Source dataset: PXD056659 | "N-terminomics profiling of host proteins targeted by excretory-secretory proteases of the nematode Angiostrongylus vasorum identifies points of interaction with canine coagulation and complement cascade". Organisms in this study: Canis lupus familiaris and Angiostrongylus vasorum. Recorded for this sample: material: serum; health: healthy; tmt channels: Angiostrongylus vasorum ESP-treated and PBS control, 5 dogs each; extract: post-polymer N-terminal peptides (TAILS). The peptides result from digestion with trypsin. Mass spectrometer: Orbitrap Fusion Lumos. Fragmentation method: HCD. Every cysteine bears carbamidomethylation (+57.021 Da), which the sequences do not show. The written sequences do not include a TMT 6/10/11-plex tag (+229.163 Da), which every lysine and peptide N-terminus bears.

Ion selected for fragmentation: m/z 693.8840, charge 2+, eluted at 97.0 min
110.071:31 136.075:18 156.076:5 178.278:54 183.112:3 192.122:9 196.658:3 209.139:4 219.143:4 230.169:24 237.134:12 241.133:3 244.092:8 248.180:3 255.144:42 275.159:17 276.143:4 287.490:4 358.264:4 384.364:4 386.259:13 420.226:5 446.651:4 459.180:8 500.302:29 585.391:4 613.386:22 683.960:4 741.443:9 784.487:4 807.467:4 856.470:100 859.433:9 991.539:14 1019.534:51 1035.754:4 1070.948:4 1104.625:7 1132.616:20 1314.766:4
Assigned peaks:
| m/z | ion |
|---|---|
| 856.470 | b6 |
| 1019.534 | b7 |
| 255.144 | y2 |
| 110.071 | Imm-H |
| 500.302 | b3 |
| 230.169 | intact tag |
| 613.386 | b4 |
| 1132.616 | b8 |
| 136.075 | Imm-Y |
| 991.539 | a7 |
| 386.259 | b2 |
| 237.134 | y2-H2O |
| 741.443 | b5 |
| 244.092 | int QD |
| 1104.625 | a8 |
| 585.391 | a4 |
| 358.264 | a2 |
Proposed sequence: GVNLQDYLHV (0.99)
PTMs: only the fixed ones; Chemical formula: C60[13C]4H100N15[15N]O18; Theoretical neutral mass: 1385.7506 Da; Share of listed intensity explained: 71%; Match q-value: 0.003; Termini: one end was not made by the enzyme; Order not shown by the fragments: G1-V2, H9-V10